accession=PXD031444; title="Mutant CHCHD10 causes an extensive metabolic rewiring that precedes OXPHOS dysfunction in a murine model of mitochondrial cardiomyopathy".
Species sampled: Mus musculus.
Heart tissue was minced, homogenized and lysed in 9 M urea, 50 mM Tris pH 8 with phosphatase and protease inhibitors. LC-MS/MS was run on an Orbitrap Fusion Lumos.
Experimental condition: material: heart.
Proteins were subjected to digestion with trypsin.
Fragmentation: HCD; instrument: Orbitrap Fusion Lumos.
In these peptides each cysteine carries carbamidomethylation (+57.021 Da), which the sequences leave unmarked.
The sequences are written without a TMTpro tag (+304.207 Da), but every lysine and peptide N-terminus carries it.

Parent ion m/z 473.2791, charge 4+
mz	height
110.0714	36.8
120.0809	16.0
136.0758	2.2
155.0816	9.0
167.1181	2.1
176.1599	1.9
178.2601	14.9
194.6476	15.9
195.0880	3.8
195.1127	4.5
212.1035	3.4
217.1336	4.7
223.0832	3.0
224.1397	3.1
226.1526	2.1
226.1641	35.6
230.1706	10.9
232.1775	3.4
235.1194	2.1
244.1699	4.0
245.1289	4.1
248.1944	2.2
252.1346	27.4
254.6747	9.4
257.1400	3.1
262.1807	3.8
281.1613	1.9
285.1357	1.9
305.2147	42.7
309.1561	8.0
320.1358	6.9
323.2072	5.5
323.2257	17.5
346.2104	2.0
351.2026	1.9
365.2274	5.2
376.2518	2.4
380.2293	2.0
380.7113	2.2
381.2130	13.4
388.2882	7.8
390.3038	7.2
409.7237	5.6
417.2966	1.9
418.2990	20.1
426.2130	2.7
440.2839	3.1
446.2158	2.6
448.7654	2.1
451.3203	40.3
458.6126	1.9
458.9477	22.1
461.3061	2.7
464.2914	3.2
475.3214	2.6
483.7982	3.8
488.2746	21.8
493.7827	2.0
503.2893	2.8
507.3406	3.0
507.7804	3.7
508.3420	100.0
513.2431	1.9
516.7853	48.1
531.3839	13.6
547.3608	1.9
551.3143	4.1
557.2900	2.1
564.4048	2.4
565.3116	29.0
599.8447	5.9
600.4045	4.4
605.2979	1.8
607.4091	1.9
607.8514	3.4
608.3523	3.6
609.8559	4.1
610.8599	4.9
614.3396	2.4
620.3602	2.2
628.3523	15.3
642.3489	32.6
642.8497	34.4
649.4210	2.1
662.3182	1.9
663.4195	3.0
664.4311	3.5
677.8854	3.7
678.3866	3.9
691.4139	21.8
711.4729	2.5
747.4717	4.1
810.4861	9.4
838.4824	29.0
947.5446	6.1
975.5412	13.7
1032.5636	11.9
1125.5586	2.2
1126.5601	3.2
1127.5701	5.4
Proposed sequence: ILCFHGPPGVGK - 0.99
Monoisotopic mass: 1889.0843 Da
Precursor error: +1.6 ppm
Share of listed intensity explained: 69%
Bond coverage: 11 of 11
Taxon: Mus musculus
Measured neutral mass: 1889.087 Da
Fragment annotation: [(110.0714, "immonium H"), (120.0809, "immonium F"), (155.0816, "GP internal"), (167.1181, "PP-CO internal"), (195.0880, "HG internal"), (195.1127, "PP internal"), (226.1641, "y1++"), (252.1346, "GPP internal"), (254.6747, "y2++"), (257.1400, "FH-CO internal"), (285.1357, "FH internal"), (305.2147, "whole tag"), (309.1561, "GPPG internal"), (351.2026, "PPGV internal"), (390.3038, "a1"), (418.2990, "b1"), (451.3203, "y1"), (488.2746, "b5++"), (507.7804, "b6-H2O++"), (508.3420, "y2"), (516.7853, "b6++"), (531.3839, "b2"), (565.3116, "b7++"), (607.4091, "y3"), (642.3489, "b9++"), (642.8497, "b9++ M+1"), (663.4195, "a3"), (664.4311, "y4"), (691.4139, "b3"), (810.4861, "a4"), (838.4824, "b4"), (947.5446, "a5"), (975.5412, "b5"), (1032.5636, "b6")]